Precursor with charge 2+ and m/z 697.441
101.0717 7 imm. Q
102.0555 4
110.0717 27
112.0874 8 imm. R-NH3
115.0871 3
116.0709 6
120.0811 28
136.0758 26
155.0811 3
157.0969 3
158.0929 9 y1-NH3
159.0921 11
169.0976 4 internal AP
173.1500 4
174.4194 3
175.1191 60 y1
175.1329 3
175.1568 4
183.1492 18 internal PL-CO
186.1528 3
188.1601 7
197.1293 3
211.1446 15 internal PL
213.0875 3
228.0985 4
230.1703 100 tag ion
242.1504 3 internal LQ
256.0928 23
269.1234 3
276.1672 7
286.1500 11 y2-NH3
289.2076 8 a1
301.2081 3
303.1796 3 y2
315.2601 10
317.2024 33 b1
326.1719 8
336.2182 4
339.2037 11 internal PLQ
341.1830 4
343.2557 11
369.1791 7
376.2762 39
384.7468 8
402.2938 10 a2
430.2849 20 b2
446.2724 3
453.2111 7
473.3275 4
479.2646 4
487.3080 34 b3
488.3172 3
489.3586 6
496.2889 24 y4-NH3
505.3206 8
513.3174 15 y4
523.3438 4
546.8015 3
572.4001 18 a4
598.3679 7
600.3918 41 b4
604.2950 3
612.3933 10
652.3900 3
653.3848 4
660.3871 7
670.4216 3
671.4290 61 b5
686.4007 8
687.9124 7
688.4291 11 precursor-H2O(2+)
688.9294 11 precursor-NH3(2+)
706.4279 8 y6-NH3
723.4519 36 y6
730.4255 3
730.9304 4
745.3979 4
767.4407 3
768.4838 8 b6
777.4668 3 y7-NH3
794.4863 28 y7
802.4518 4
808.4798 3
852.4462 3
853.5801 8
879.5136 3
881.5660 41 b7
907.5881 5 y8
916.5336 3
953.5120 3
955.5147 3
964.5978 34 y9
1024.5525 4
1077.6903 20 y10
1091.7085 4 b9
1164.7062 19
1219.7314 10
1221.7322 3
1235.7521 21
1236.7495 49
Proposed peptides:
1) [TMT6plex]-SLGIAPLPLQR, 0.99
Elemental formula: C61[13C]4H113N16[15N]O16
Calculated mass: 1392.8656 Da
Cleavages seen: 9 of 10
Protein's organism: Mus musculus
Order not fixed by the main ion series: P8-L9

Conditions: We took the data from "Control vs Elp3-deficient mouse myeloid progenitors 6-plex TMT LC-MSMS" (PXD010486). Sample: Mus musculus. Protein cleavage by trypsin. Mass spectrometer: Q Exactive.